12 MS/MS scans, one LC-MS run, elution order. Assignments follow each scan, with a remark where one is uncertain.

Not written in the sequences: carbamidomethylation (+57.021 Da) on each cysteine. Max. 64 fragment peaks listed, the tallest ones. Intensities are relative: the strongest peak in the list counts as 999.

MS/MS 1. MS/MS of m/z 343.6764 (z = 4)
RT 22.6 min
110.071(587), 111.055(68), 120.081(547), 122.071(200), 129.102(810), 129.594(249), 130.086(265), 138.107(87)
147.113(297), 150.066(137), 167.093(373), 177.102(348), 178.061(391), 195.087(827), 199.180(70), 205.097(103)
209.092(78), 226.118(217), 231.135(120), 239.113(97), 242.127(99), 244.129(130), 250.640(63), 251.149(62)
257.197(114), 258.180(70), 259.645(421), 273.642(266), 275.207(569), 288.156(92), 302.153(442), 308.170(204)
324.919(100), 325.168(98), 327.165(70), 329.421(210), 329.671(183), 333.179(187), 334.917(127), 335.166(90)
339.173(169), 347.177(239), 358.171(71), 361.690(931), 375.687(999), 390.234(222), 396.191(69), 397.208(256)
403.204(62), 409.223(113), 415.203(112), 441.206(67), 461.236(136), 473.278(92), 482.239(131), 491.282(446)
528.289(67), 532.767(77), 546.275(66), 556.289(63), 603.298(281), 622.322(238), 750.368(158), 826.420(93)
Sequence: GHLTHGFMTDKK (almost certain, 99%)
Identified fragments:
110.071,H immonium
120.081,F immonium
129.102,y1-18
129.594,y2-17^2+
130.086,y1-17
138.107,y2^2+
147.113,y1
167.093,a2
177.102,GF-28 internal
195.087,b2
205.097,GF internal
239.113,TH internal
244.129,DK internal
251.149,HL internal
257.197,y2-18
258.180,y2-17
273.642,b5^2+
275.207,y2
302.153,b6^2+
308.170,b3
329.421,y11^4+
329.671,y11^4+ isotope
339.173,p-18^4+
375.687,b7^2+
390.234,y3
409.223,b4
441.206,b8^2+
482.239,y8^2+
491.282,y4
532.767,y9^2+
546.275,b5
603.298,b6
622.322,y5
750.368,b7

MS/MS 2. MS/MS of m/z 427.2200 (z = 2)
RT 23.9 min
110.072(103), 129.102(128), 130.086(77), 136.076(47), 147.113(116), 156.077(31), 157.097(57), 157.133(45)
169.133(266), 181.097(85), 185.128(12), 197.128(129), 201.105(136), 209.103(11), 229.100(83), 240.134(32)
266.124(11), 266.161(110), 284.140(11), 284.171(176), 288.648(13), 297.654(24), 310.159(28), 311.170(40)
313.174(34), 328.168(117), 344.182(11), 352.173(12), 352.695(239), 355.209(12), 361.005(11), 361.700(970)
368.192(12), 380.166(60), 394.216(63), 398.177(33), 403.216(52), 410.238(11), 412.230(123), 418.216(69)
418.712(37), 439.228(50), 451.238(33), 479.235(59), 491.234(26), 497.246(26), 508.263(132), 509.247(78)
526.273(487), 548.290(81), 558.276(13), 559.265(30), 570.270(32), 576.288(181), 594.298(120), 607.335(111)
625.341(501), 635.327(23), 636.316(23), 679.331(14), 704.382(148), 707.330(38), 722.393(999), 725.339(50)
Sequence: MPVNGAHK (almost certain, 99%)
Identified fragments:
110.072,H immonium
129.102,y1-18
130.086,y1-17
147.113,y1
169.133,PV-28 internal
197.128,PV internal
201.105,a2
209.103,AH internal
229.100,b2
266.124,GAH internal
266.161,y2-18
284.171,y2
310.159,b3-18
311.170,PVN internal
313.174,y6^2+
328.168,b3
355.209,y3
361.700,y7^2+
368.192,PVNG internal
380.166,NGAH internal
394.216,y4-18
412.230,y4
418.216,p-18^2+
439.228,PVNGA internal
509.247,y5-17
526.273,y5
570.270,b6
576.288,PVNGAH internal
625.341,y6
679.331,a7
707.330,b7
722.393,y7

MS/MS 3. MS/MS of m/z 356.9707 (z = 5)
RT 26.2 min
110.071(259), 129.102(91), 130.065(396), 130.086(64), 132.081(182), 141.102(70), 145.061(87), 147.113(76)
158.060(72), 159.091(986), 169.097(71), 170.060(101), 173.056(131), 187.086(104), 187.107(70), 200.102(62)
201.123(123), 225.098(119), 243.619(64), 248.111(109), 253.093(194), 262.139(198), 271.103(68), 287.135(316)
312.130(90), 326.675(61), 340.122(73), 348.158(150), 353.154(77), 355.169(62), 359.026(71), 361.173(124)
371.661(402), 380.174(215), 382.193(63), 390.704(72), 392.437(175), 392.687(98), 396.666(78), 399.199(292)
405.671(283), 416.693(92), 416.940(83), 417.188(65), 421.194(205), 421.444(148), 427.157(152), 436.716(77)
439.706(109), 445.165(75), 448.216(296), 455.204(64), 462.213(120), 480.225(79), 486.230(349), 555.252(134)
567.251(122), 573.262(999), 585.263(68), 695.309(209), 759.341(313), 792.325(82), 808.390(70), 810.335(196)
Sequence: VN[+0.9840]GAHKDADLWSSHDK (almost certain, 99%)
Identified fragments:
110.071,H immonium
129.102,y1-18
130.086,y1-17
145.061,N[+0.9840]G-28 internal
147.113,y1
159.091,W immonium
173.056,N[+0.9840]G internal
187.107,a2
200.102,y3^2+
225.098,SH internal
243.619,y4^2+
253.093,HD internal
262.139,y2
287.135,y5^2+
312.130,SSH internal
340.122,SHD internal
371.661,y6-17^2+
380.174,y6^2+
399.199,y3
427.157,SSHD internal
436.716,y7^2+
455.204,b9^2+
462.213,b5-18
486.230,y4
555.252,y5-18
573.262,y5
759.341,y6

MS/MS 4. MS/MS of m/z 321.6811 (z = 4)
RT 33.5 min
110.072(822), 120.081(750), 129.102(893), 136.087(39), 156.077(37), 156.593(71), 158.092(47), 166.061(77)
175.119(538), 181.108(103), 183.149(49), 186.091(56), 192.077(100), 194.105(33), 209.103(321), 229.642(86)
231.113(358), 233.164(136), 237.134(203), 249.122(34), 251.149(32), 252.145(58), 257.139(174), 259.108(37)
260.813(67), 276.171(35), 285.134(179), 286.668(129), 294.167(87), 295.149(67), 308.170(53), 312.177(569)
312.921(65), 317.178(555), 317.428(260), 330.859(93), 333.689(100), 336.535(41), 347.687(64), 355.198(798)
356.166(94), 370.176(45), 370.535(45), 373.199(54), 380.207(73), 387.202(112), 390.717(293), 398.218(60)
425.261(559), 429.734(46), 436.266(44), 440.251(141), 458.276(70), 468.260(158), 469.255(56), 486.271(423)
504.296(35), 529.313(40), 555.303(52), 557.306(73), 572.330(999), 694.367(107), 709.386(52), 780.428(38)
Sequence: FQ[+0.9840]KVAHFIHR (more likely than not, 80%); or FQKVAHFIHR with an M+1 precursor (less likely, 15%)
Deamidation and a 13C precursor both add about 1 Da.
Identified fragments (best match):
110.072,H immonium
120.081,F immonium
156.593,y2^2+
158.092,y1-17
175.119,y1
181.108,AH-28 internal
194.105,b3-18^2+
209.103,AH internal
237.134,y5^3+
249.122,a2
251.149,IH internal
257.139,HF-28 internal
259.108,b2-18
260.813,y6^3+
285.134,HF internal
286.668,y4^2+
294.167,y2-18
295.149,y2-17
308.170,VAH internal
312.177,y2
317.178,p-18^4+
317.428,p-18^4+ isotope
336.535,y8^3+
347.687,b6-18^2+
355.198,y5^2+
370.535,b9^3+
387.202,b3-18
390.717,y6^2+
398.218,HFI internal
425.261,y3
436.266,KVAH internal
440.251,y7^2+
469.255,AHFI internal
486.271,b4-18
504.296,y8^2+
555.303,b9^2+
557.306,b5-18
572.330,y4
694.367,b6-18
709.386,y5
780.428,y6

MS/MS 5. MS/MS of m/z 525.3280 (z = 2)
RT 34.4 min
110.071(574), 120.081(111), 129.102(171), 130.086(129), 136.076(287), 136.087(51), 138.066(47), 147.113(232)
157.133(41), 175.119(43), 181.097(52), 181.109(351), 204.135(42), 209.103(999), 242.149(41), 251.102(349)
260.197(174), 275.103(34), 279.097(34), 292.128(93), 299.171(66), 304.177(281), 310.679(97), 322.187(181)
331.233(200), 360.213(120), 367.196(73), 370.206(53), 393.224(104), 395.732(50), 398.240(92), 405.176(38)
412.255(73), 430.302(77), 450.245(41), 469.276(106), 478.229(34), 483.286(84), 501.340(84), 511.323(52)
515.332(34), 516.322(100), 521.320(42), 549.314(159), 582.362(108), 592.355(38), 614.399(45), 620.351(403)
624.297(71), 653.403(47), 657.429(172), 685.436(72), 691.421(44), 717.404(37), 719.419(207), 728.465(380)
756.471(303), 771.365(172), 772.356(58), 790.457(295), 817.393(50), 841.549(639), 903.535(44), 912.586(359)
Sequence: HAIAGVAVALK (almost certain, 99%)
Identified fragments:
110.071,H immonium
129.102,y1-18
130.086,y1-17
147.113,y1
181.109,a2
209.103,b2
242.149,IAG internal
260.197,y2
299.171,AGVA internal
304.177,b3-18
310.679,b7^2+
322.187,b3
331.233,y3
360.213,b8^2+
393.224,b4
395.732,b9^2+
430.302,y4
450.245,b5
501.340,y5
516.322,p-18^2+
521.320,a6
549.314,b6
592.355,a7
620.351,b7
657.429,y7
691.421,a8
719.419,b8
728.465,y8
790.457,b9
841.549,y9
903.535,b10
912.586,y10

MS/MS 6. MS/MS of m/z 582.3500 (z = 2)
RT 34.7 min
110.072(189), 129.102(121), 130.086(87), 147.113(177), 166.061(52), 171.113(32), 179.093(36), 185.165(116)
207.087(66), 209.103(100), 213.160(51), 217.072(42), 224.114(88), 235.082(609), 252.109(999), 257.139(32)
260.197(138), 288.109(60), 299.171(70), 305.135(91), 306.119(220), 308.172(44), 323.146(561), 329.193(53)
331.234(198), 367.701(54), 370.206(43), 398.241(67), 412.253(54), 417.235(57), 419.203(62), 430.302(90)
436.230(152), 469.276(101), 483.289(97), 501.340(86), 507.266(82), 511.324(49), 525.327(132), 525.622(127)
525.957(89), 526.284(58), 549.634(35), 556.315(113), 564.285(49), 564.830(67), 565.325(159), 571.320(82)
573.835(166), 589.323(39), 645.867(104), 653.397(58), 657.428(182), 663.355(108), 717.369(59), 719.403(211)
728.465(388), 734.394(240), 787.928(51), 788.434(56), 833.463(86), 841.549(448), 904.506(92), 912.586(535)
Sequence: NHAIAGVAVALK (almost certain, 99%)
Identified fragments:
110.072,H immonium
129.102,y1-18
130.086,y1-17
147.113,y1
171.113,VA internal
209.103,HA internal
224.114,a2
235.082,b2-17
252.109,b2
260.197,y2
299.171,AGVA internal
305.135,b3-18
306.119,b3-17
323.146,b3
331.234,y3
367.701,b8^2+
417.235,b9^2+
419.203,b4-17
430.302,y4
436.230,b4
501.340,y5
507.266,b5
525.327,y11^2+
564.285,b6
573.835,p-17^2+
657.428,y7
663.355,b7
717.369,b8-17
728.465,y8
734.394,b8
833.463,b9
841.549,y9
904.506,b10
912.586,y10

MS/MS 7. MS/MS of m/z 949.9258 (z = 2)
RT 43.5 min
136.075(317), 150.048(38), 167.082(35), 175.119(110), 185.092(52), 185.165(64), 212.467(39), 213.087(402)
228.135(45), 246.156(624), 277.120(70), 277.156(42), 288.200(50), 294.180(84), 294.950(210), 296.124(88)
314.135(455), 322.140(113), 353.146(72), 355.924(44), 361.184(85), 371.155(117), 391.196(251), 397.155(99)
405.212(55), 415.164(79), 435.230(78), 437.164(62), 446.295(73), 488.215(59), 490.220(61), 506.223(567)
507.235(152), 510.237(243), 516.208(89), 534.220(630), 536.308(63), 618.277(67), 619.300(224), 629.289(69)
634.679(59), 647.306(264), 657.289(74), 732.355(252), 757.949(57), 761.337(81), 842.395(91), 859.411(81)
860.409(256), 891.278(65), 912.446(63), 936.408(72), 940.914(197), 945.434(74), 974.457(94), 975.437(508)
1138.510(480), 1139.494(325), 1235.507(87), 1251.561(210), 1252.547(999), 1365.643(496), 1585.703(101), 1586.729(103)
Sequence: PDTGYINYDQLEEN[+0.9840]AR (almost certain, 99%)
Identified fragments:
136.075,Y immonium
175.119,y1
185.092,a2
213.087,b2
228.135,IN internal
246.156,y2
277.156,YI internal
296.124,b3-18
314.135,b3
322.140,TGY internal
353.146,b4-18
361.184,y3
371.155,b4
391.196,YIN internal
437.164,DTGY internal
488.215,y8^2+
490.220,y4
506.223,a5
516.208,b5-18
534.220,b5
629.289,b6-18
647.306,b6
732.355,y6
761.337,b7
842.395,y7-18
860.409,y7
940.914,p-18^2+
975.437,y8
1138.510,y9
1235.507,y10-17
1252.547,y10
1365.643,y11
1585.703,y13

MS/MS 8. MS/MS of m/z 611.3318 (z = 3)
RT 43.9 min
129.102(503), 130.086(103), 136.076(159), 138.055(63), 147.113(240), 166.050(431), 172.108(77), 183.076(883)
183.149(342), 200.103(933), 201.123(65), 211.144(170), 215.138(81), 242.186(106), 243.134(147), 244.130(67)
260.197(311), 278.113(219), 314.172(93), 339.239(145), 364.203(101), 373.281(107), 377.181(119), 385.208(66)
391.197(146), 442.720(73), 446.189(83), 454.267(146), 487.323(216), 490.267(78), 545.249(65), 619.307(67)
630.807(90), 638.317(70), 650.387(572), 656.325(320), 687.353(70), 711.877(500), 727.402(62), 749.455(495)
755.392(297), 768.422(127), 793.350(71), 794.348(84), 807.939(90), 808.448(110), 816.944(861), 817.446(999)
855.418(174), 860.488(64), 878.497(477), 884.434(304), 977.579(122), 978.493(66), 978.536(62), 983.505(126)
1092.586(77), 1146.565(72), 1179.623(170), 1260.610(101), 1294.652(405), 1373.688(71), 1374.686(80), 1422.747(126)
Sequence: AQPLKDSDVEVYNIIK (almost certain, 99%)
Identified fragments:
129.102,y1-18
130.086,y1-17
136.076,Y immonium
147.113,y1
172.108,a2
183.076,b2-17
183.149,PL-28 internal
200.103,b2
211.144,PL internal
242.186,y2-18
244.130,KD internal
260.197,y2
278.113,YN internal
339.239,PLK internal
373.281,y3
377.181,VYN internal
391.197,YNI internal
446.189,KDSD internal
454.267,PLKD internal
487.323,y4
490.267,VYNI internal
650.387,y5
656.325,PLKDSD internal
711.877,y12^2+
749.455,y6
768.422,y13^2+
807.939,y14-18^2+
808.448,y14-18^2+ isotope
816.944,y14^2+
817.446,y14^2+ isotope
855.418,b8
860.488,y7-18
878.497,y7
1092.586,y9
1179.623,y10
1294.652,y11
1422.747,y12

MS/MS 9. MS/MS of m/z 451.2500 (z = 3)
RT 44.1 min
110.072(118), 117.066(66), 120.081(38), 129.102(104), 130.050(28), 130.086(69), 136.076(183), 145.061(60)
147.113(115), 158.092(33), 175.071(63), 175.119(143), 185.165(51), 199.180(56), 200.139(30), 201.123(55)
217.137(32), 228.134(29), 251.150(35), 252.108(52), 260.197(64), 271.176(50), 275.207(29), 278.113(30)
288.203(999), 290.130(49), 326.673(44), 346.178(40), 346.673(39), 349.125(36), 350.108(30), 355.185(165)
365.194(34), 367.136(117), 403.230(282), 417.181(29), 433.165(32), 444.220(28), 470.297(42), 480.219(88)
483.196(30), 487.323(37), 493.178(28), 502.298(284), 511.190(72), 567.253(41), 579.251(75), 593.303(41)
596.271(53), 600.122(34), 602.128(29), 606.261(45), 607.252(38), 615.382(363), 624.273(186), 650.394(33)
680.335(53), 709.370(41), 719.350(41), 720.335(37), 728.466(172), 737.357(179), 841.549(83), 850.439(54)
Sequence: GSDNHLILVDLR (almost certain, 99%)
Identified fragments:
110.072,H immonium
117.066,a2
145.061,b2
158.092,y1-17
175.119,y1
251.150,HL internal
252.108,NH internal
271.176,y2-17
288.203,y2
365.194,NHL internal
367.136,DNH internal
403.230,y3
480.219,DNHL internal
483.196,a5
493.178,b5-18
502.298,y4
511.190,b5
606.261,b6-18
607.252,b6-17
615.382,y5
624.273,b6
719.350,b7-18
720.335,b7-17
728.466,y6
737.357,b7
841.549,y7
850.439,b8

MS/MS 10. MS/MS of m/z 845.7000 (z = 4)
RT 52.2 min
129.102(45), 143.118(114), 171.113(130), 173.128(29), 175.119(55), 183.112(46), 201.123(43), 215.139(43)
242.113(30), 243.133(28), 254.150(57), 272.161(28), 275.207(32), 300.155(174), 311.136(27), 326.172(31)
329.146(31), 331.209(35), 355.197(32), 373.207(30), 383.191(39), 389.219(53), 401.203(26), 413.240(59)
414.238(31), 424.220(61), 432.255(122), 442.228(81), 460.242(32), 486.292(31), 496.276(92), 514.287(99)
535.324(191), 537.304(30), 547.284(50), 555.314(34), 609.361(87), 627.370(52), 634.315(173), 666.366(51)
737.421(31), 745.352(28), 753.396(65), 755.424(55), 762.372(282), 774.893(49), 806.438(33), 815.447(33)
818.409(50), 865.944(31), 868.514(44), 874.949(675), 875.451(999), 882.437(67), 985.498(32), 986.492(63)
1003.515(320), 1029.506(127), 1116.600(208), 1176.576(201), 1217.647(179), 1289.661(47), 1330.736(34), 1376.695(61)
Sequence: LEKDFQKVAHFIHRGIELTLQIQSDTGVR with an M+1 precursor (about even, 60%); or LEKDFQ[+0.9840]KVAHFIHRGIELTLQIQSDTGVR (less likely, 30%)
Deamidation and a 13C precursor both add about 1 Da.
Identified fragments (best match):
143.118,VA-28 internal
171.113,VA internal
175.119,y1
215.139,a2
243.133,b2
300.155,GIE internal
331.209,y3
413.240,GIEL internal
432.255,y4
547.284,y5
634.315,y6
745.352,y7-17
762.372,y7
806.438,y15-18^2+
815.447,y15^2+
875.451,y8
985.498,y9-18
986.492,y9-17
1003.515,y9
1116.600,y10
1217.647,y11
1330.736,y12

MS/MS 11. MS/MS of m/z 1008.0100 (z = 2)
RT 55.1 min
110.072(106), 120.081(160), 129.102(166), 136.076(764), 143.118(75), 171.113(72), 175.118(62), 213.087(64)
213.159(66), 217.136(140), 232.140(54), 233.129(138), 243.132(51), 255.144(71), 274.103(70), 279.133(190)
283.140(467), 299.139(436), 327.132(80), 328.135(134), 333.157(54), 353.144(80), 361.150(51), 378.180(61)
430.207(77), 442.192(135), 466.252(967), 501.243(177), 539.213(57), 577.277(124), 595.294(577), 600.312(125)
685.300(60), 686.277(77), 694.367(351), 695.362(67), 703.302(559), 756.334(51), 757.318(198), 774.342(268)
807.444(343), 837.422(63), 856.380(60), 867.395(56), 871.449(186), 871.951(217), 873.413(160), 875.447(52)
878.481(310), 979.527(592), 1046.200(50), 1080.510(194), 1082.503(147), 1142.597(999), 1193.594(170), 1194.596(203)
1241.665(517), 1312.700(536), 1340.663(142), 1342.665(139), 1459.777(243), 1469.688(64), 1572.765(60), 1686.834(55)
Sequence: [+42.0106]-SGSPANFAVYTALVEPHGR (highly likely, 90%)
Identified fragments:
110.072,H immonium
120.081,F immonium
136.076,Y immonium
143.118,AV-28 internal
171.113,AV internal
175.118,y1
213.159,LV internal
232.140,y2
274.103,b3
283.140,PAN internal
333.157,ANF internal
353.144,b4-18
430.207,PANF internal
442.192,b5
466.252,y4
501.243,PANFA internal
539.213,b6-17
577.277,y5-18
595.294,y5
600.312,PANFAV internal
685.300,b7-18
686.277,b7-17
694.367,y6
703.302,b7
756.334,b8-18
757.318,b8-17
774.342,b8
807.444,y7
856.380,b9-17
871.449,y16^2+
871.951,y16^2+ isotope
873.413,b9
878.481,y8
979.527,y9
1142.597,y10
1241.665,y11
1312.700,y12
1459.777,y13

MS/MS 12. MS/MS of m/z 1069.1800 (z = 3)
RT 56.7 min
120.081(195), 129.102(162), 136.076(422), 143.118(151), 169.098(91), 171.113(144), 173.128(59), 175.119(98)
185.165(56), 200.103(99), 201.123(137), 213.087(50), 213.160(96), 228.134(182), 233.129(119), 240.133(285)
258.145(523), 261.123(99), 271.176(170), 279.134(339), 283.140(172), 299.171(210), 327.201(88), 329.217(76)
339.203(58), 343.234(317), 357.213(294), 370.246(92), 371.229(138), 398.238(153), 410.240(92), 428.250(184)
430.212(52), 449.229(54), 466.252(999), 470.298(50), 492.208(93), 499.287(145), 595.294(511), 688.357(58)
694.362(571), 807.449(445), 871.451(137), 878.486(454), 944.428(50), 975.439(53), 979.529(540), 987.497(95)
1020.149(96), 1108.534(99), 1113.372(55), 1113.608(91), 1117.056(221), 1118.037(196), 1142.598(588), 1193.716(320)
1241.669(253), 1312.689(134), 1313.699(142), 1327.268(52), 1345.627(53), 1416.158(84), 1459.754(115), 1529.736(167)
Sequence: QCWGVN[+0.9840]VQPYSGSPANFAVYTALVEPHGR (about even, 40%); or QCWGVNVQPYSGSPANFAVYTALVEPHGR with an M+1 precursor (less likely, 20%); or QCWGVNVQ[+0.9840]PYSGSPANFAVYTALVEPHGR (less likely, 20%); or Q[+0.9840]CWGVNVQPYSGSPANFAVYTALVEPHGR (less likely, 10%)
Identified fragments (best match):
120.081,F immonium
136.076,Y immonium
143.118,AV-28 internal
169.098,PA internal
171.113,AV internal
175.119,y1
185.165,LV-28 internal
213.160,LV internal
228.134,VQ internal
233.129,PY-28 internal
261.123,PY internal
283.140,PAN internal
449.229,y4-17
466.252,y4
492.208,PYSGS internal
595.294,y5
694.362,y6
807.449,y7
871.451,y16^2+
878.486,y8
979.529,y9
1108.534,y21-17^2+
1117.056,y21^2+
1142.598,y10
1241.669,y11
1312.689,y12
1313.699,y12 isotope
1459.754,y13

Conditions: This sample is of Homo sapiens origin. Fragmentation = HCD.